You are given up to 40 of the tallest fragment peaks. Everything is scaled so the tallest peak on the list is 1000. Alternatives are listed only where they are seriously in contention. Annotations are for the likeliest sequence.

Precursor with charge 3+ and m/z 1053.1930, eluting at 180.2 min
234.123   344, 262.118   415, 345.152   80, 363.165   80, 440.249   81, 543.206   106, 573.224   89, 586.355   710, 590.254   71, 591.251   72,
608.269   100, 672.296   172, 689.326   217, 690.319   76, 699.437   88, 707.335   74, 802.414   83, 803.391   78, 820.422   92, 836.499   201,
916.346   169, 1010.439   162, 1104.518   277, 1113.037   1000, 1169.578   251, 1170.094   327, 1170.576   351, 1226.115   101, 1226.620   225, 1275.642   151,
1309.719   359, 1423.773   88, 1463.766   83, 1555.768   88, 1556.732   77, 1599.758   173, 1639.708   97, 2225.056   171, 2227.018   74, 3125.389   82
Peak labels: y6 (586.355); y7 (699.437); y8 (836.499); y12 (1309.719); y13 (1423.773); y20 (2225.056); y20(2+) (1113.037); y21(2+) (1169.578); y22(2+) (1226.115); y23(2+) (1275.642); b2 (262.118); b3 (363.165); b6 (608.269); b7 (707.335); b8 (820.422); y20-NH3(2+) (1104.518); b3-H2O (345.152); b6-H2O (590.254); b7-H2O (689.326); b8-H2O (802.414); b8-NH3 (803.391); a2 (234.123); internal PLSAA (440.249); internal PSNED (543.206); y22(2+) isotope (1226.620)
ID: NFTSGTVIIPSNEDMQNPNYVHLPLSAAK, fairly high, 90%
PTMs: none; Calculated monoisotopic mass: 3156.5550 Da; Error: +0.7 ppm; Matched intensity: 72%; Bond coverage: 11 of 28; Protein: Fanconi anemia group M protein (FANCM, Q8IYD8); Residues: 1288-1316; Stretches of unproven order: N1-F2, S4-T6, P10-Q16, P18-V21, P24-K29

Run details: Organism: Homo sapiens. Digestion: trypsin. The fragmentation method was HCD.